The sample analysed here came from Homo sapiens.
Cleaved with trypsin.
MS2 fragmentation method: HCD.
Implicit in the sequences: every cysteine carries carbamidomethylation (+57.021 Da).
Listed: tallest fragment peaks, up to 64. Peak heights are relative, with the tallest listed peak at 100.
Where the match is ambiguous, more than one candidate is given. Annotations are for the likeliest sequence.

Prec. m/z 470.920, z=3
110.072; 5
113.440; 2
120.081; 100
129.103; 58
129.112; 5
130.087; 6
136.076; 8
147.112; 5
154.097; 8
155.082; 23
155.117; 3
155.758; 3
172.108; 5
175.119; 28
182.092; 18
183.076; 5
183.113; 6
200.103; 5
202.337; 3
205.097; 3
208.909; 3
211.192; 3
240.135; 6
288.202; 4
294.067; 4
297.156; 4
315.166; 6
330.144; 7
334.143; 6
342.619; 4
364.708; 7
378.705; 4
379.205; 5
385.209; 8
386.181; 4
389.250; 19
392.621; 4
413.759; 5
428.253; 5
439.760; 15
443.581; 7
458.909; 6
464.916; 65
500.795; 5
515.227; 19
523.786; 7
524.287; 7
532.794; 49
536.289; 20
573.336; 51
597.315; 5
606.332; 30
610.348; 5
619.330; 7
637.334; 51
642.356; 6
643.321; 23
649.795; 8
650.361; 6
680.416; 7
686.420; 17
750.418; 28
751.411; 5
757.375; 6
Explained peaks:
| m/z | ion |
|---|---|
| 175.119 | y1 +R |
| 288.202 | y2 +I |
| 389.250 | y3 +T |
| 536.289 | y4 +M(+15.99) |
| 637.334 | y5 +T |
| 750.418 | y6 +I |
| 439.760 | y7^2 +K |
| 532.794 | y9^2 +GE |
| 606.332 | y10^2 +F |
| 200.103 | b2 +QA |
| 573.336 | y5-64 |
| 619.330 | y5-18 |
| 686.420 | y6-64 |
| 500.795 | y9-64^2 |
| 523.786 | y9-18^2 |
| 524.287 | y9-17^2 |
| 597.315 | y10-18^2 |
| 182.092 | b2-18 |
| 183.076 | b2-17 |
| 330.144 | b3-17 |
| 386.181 | b4-18 |
| 515.227 | b5-18 |
| 643.321 | b6-18 |
| 378.705 | b7-18^2 |
| 172.108 | a2 |
| 464.916 | prec-18^3 |
| 205.097 | internal FG |
| 297.156 | internal GEK-18 |
| 315.166 | internal GEK |
| 428.253 | internal GEKI |
| 120.081 | imm. F |
Assignment: QAFGEKITM(+15.99)TIR
Reliability: 99%
PTMs: oxidation on M9
Protein's organism: Homo sapiens
Observed mass: 1409.738 Da
Order taken from the database: Q1-A2, G4-E5